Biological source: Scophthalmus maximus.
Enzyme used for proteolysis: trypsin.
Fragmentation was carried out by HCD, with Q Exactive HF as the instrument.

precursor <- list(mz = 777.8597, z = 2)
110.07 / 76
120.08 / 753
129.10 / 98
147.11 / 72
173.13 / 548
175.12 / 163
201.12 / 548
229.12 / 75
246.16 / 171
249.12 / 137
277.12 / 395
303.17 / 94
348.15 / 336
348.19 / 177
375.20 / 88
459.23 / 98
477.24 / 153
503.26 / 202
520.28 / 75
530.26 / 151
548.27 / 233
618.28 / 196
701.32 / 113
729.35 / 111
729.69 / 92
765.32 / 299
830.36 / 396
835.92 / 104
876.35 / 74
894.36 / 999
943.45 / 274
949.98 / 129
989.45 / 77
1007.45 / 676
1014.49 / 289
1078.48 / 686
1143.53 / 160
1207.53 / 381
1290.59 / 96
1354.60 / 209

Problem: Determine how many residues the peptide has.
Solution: It contains 13 residues.

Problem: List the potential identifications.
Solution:
- SLFEAIEM[+15.9949]DQEAR - confident

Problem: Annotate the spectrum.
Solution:
mz,ion
894.36,y7+
120.08,imm(F)
1078.48,y9+
1007.45,y8+
173.13,a2+
201.12,b2+
830.36,y7-CH4SO+
277.12,internal FE
1207.53,y10+
348.15,internal FEA
765.32,y6+
1014.49,y9-CH4SO+
943.45,y8-CH4SO+
548.27,b5+
1354.60,y11+
503.26,y4+
618.28,y5+
348.19,b3+
246.16,y2+
175.12,y1+
1143.53,y10-CH4SO+
477.24,b4+
530.26,b5-H2O+
249.12,internal FE-CO
701.32,y6-CH4SO+
459.23,b4-H2O+
1290.59,y11-CH4SO+
375.20,y3+
520.28,a5+
876.35,y7-H2O+

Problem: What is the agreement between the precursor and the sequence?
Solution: Theoretical m/z = 777.8589, thus error = +1.1 ppm.

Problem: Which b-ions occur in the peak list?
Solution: b2, b3, b4 and b5.

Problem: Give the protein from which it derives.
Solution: 4-hydroxyphenylpyruvate dioxygenase (F2P81_008570, A0A6A4SSB7), residues 395 to 407; it is shared, with other genes numbering 2.